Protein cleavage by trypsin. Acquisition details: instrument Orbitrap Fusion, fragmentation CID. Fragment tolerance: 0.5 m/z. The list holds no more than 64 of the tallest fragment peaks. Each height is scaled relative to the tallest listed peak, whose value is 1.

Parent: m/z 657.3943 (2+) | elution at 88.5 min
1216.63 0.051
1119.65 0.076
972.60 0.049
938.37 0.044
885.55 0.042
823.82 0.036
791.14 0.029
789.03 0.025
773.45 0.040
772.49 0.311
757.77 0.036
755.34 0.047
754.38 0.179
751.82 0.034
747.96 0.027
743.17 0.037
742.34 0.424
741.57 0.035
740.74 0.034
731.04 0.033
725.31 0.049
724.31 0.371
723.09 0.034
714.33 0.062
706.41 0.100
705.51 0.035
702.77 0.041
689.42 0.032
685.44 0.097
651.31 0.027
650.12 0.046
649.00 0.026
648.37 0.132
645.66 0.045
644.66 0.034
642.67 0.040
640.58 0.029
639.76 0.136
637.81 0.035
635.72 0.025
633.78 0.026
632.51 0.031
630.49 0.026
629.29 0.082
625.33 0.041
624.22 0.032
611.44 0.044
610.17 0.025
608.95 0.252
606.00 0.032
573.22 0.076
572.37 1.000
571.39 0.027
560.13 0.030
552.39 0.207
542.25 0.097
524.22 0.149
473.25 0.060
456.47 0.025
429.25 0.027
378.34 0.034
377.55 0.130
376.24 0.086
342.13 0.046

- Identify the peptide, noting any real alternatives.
  1) GHFSISIPVK(tmt) (prob. 0.99)

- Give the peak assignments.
  342.13 b3, 376.24 y1, 429.25 b4, 524.22 b5-H2O, 542.25 b5, 572.37 y3, 573.22 y3 iso1, 629.29 b6, 630.49 b6 iso1, 648.37 prec-H2O 2+, 685.44 y4, 714.33 a7, 724.31 b7-H2O, 725.31 b7-H2O iso1, 742.34 b7, 743.17 b7 iso1, 772.49 y5, 773.45 y5 iso1, 885.55 y6, 972.60 y7, 1119.65 y8

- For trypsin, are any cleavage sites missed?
  None present.